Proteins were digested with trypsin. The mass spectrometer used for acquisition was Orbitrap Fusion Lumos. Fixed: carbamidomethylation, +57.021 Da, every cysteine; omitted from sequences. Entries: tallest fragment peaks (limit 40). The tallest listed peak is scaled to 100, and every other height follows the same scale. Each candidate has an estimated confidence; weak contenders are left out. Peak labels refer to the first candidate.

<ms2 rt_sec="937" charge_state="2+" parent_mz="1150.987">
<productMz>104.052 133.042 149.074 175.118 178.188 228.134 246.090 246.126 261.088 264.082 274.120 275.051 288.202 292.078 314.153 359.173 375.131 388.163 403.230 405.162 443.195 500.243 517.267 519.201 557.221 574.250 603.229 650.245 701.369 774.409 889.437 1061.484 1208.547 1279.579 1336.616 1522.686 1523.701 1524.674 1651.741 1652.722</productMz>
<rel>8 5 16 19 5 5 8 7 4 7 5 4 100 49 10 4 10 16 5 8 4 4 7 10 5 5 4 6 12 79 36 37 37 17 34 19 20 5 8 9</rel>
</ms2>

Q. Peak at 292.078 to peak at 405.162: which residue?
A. Measured gap 113.084 versus residue mass 113.084: a match to leucine or isoleucine (L/I).

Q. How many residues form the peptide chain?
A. The peptide has 20 residues.

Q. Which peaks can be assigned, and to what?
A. {"y2": 288.20, "y7": 774.41, "b2": 292.08, "y11": 1208.55, "y10": 1061.48, "y8": 889.44, "y13": 1336.62, "y14 isotope": 1523.70, "y1": 175.12, "y14": 1522.69, "y12": 1279.58, "internal CIN": 388.16, "b4": 519.20, "internal NME": 375.13, "internal NM": 246.09, "y15": 1651.74, "b3": 405.16, "immonium M": 104.05, "internal CI-CO": 246.13, "y4": 517.27, "a2": 264.08, "b5": 650.25, "internal CI": 274.12, "immonium C(cam)": 133.04, "internal IN": 228.13, "y3": 403.23, "internal INM": 359.17, "internal ME": 261.09, "y4-NH3": 500.24}

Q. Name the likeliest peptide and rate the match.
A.
- MCINMEWGAFGDDGSLNDIR (99%)

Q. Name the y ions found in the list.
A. y1, y2, y3, y4, y7, y8, y10, y11, y12, y13, y14 and y15.

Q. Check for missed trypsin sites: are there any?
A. None were missed.